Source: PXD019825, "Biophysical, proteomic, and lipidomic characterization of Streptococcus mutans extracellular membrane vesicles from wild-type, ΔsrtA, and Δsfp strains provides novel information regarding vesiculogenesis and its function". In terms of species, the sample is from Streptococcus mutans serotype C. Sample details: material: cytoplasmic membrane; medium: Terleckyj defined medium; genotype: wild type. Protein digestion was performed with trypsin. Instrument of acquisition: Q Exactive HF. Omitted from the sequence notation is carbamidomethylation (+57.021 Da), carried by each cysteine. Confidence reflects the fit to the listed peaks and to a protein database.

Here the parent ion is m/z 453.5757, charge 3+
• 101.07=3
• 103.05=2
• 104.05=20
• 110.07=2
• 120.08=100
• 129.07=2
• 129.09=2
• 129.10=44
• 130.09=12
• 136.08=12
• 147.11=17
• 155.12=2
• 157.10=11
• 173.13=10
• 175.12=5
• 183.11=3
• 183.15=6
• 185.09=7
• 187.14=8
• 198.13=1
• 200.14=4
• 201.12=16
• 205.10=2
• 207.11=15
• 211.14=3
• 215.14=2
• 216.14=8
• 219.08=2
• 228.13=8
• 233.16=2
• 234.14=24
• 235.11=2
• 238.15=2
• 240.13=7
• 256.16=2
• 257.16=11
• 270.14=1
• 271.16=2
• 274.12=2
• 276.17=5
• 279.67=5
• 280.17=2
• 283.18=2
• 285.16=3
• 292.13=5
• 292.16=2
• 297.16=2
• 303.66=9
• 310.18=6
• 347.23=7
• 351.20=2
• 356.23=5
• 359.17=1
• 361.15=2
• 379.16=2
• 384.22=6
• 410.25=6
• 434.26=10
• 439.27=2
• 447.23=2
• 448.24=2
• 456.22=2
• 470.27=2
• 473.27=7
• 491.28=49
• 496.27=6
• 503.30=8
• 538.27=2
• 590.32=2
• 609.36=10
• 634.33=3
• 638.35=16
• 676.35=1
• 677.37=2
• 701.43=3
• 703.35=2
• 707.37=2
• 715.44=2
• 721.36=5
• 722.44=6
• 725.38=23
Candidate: FKVGAMSFGSLSK
Estimated confidence: high
Also possible: none
Modifications: none
Molecular formula: C62H99N15O17S
Calculated monoisotopic mass: 1357.7064 Da
Mass error: -0.8 ppm
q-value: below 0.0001
Protein match: Glutamate synthase large subunit (gltB, A0AAX1K0V6)
Protein positions: 852-864
Stretches of unproven order: F1-K2, V3-A5
Annotated peaks:
147.11 → y1
234.14 → y2
347.23 → y3
434.26 → y4
491.28 → y5
638.35 → y6
725.38 → y7
276.17 → b2
503.30 → b5
634.33 → b6
721.36 → b7
129.10 → y1-18
130.09 → y1-17
473.27 → y5-18
707.37 → y7-18
703.35 → b7-18
101.07 → GA-28 internal
129.07 → GA internal
157.10 → VG internal
173.13 → SL-28 internal
183.11 → SL-18 internal
201.12 → SL internal
205.10 → FG internal
207.11 → SF-28 internal
219.08 → MS internal
228.13 → VGA internal
235.11 → SF internal
274.12 → SFG-18 internal
292.13 → SFG internal
356.23 → KVGA internal
359.17 → VGAM internal
379.16 → SFGS internal
104.05 → imm. M
120.08 → imm. F